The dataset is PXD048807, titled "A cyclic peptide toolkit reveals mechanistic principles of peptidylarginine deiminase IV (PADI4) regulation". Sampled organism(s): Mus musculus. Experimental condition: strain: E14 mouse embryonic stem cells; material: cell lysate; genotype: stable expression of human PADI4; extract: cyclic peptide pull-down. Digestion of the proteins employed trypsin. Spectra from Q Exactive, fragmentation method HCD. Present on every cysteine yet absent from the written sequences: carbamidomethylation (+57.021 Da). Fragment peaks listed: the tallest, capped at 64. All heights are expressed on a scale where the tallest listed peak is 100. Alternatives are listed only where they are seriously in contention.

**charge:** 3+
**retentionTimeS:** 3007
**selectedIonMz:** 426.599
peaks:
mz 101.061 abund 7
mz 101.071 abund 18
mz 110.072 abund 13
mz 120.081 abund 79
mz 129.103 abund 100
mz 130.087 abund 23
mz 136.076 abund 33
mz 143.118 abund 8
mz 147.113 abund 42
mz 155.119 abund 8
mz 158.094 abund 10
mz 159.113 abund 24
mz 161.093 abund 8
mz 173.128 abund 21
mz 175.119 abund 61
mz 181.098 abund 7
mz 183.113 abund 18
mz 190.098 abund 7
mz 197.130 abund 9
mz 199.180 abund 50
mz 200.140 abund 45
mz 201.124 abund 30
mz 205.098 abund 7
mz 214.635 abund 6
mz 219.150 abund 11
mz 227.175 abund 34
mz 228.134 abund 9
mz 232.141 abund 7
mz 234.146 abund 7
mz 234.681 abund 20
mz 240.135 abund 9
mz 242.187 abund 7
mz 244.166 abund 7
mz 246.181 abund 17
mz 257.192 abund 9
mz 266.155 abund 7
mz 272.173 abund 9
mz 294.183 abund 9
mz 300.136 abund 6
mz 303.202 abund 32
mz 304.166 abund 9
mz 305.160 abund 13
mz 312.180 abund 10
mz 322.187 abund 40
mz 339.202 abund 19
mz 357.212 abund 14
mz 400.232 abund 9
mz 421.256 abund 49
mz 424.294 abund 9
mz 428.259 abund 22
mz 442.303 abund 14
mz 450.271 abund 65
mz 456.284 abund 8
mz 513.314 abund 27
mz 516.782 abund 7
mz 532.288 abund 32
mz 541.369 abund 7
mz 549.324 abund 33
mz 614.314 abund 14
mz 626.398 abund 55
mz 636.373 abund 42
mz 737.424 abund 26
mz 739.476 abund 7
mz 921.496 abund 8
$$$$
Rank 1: LKTVVTSVFGVK
Est. probability: 99%
Chemical formula: C60H104N14O16
Monoisotopic mass: 1276.7755 Da
Bonds covered: 8 of 11
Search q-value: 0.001
Protein: Isoleucine--tRNA ligase, cytoplasmic (Iars1, Q8BU30)
Position in protein: 1114-1125
Species: Mus musculus
Observed mass: 1276.775 Da
Fragment assignments: 120.081 = imm. F | 129.103 = y1-H2O | 130.087 = y1-NH3 | 147.113 = y1 | 242.187 = b2 | 246.181 = y2 | 303.202 = y3 | 304.166 = internal VFG | 424.294 = b4-H2O | 442.303 = b4 | 450.271 = y4 | 541.369 = b5 | 636.373 = y6 | 737.424 = y7